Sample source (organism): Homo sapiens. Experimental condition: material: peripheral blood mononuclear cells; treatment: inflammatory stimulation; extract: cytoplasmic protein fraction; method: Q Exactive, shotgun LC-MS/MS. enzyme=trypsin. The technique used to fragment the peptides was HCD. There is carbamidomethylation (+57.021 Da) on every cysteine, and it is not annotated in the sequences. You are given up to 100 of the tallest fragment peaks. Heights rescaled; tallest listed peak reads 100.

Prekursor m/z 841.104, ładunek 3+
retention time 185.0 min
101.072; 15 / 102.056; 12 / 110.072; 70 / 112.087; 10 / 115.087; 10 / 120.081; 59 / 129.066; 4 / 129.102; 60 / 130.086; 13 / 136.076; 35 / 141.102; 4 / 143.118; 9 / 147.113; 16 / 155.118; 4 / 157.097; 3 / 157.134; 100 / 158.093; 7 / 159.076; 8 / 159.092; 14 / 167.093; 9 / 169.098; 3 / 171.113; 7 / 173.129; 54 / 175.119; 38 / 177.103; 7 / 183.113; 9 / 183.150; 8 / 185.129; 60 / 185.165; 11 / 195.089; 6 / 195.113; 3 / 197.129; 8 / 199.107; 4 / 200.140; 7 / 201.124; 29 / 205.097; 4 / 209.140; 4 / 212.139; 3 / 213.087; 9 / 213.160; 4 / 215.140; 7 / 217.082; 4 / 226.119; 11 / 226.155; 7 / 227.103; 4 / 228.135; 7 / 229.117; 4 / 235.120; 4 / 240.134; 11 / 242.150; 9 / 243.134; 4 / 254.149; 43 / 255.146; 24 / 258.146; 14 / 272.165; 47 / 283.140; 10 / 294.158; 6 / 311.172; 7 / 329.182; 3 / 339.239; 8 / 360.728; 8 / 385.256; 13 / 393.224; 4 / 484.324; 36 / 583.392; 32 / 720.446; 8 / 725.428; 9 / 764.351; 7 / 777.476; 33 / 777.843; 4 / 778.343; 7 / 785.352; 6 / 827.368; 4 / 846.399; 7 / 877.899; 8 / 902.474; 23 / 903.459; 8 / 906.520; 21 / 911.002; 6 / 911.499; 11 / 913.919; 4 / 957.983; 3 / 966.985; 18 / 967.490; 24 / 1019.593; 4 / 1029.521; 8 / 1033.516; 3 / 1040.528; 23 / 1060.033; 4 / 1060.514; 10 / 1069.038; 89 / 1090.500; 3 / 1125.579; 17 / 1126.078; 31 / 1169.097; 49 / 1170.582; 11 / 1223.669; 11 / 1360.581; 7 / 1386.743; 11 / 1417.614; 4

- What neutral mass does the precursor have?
  It comes to 2520.290 Da, via (m/z − 1.00728) × 3.

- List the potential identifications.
  ALSIGFETCRYGFIEGHVVIPR
Conf.: high

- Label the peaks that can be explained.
  102.06 (imm(E)), 110.07 (imm(H)), 112.09 (imm(R-NH3)), 120.08 (imm(F)), 136.08 (imm(Y)), 143.12 (internal IG-CO), 157.13 (a2+), 158.09 (y1-NH3+), 167.09 (internal GH-CO), 171.11 (internal IG), 173.13 (internal LS-CO), 175.12 (y1+), 177.10 (internal GF-CO), 183.11 (internal LS-H2O), 185.13 (b2+), 185.17 (internal VI-CO), 195.09 (internal GH), 201.12 (internal LS), 205.10 (internal GF), 213.16 (internal VI), 215.14 (internal IE-CO), 240.13 (internal SIG-H2O), 243.13 (internal IE), 254.15 (b3-H2O+), 255.15 (y2-NH3+), 258.15 (internal SIG), 272.17 (b3+), 294.16 (internal GHV), 360.73 (y6++), 385.26 (y3+), 393.22 (internal GHVV), 484.32 (y4+), 583.39 (y5+), 720.45 (y6+), 777.48 (y7+), 902.47 (y15++), 906.52 (y8+), 957.98 (y16-H2O++), 966.99 (y16++), 967.49 (y16++ isotope), 1019.59 (y9+), 1040.53 (y17++), 1060.03 (b19-H2O++), 1060.51 (b19-NH3++), 1069.04 (b19++), 1125.58 (b20++), 1126.08 (b20++ isotope), 1169.10 (y20++), 1223.67 (y11+), 1386.74 (y12+)

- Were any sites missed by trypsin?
  The missed-cleavage count is 1, with no cut after R10.